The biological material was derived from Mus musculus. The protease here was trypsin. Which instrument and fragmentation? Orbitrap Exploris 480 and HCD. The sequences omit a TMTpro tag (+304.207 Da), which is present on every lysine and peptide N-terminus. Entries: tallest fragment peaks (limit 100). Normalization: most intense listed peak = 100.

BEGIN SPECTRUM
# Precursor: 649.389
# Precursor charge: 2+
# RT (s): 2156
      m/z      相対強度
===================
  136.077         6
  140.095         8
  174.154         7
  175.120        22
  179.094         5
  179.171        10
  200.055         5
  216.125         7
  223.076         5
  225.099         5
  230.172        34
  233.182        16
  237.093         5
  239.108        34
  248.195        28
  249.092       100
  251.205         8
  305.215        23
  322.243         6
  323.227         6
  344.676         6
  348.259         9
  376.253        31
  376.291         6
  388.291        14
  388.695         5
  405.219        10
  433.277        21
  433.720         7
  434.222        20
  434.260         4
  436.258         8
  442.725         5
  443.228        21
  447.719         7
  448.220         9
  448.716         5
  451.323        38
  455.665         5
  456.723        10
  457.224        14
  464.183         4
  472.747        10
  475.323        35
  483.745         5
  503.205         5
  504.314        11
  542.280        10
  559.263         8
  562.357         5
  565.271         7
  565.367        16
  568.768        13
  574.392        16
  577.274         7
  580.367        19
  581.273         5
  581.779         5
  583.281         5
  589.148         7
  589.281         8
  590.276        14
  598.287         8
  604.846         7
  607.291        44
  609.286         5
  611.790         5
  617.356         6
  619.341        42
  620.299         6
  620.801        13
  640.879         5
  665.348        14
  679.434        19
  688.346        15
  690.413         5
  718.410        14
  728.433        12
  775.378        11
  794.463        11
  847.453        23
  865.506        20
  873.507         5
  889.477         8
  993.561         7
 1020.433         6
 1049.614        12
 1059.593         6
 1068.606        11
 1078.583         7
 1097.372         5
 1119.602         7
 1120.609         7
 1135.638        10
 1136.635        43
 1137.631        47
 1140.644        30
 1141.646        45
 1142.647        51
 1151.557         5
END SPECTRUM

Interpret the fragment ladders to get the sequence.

For the precursor at m/z 649.389 in charge state 2+, the neutral mass is 1296.763 Da.

The y series is read from the C-terminus and starts from water plus a proton (19.018):
y1 451.323: +432.305 = K(+304.21)
y2 580.367: +129.044 = E
y3 679.434: +99.067 = V
y4 794.463: +115.029 = D
y5 865.506: +71.043 = A
Delta mass, final y ion to intact peptide (MH+): 432.26 = a gap (could be Q, or A + G, after taking off the terminal +304.21, in either order)

b series from the N-terminal end, starting value H+ (1.007):
b1 376.253: +375.246 = A with the terminal +304.21
b2 433.277: +57.024 = G
b3 504.314: +71.037 = A
b4 619.341: +115.027 = D
b5 718.410: +99.069 = V
b6 847.453: +129.043 = E
From the end of the b ladder to the whole peptide (MH+, less water): 432.31 = K(+304.21)

The sequence assigned to this spectrum is AGADVEK, and its computed mass is 1296.753 Da.

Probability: 99%
Ion assignments: 619.341 [b4]; 451.323 [y1]; 376.253 [b1]; 847.453 [b6]; 305.215 [cleaved tag]; 433.277 [b2]; 865.506 [y5]; 679.434 [y3]; 580.367 [y2]; 718.410 [b5]; 794.463 [y4]; 504.314 [b3]; 348.259 [a1]; 640.879 [p-NH3²⁺]; 690.413 [a5]; 562.357 [y2-H2O]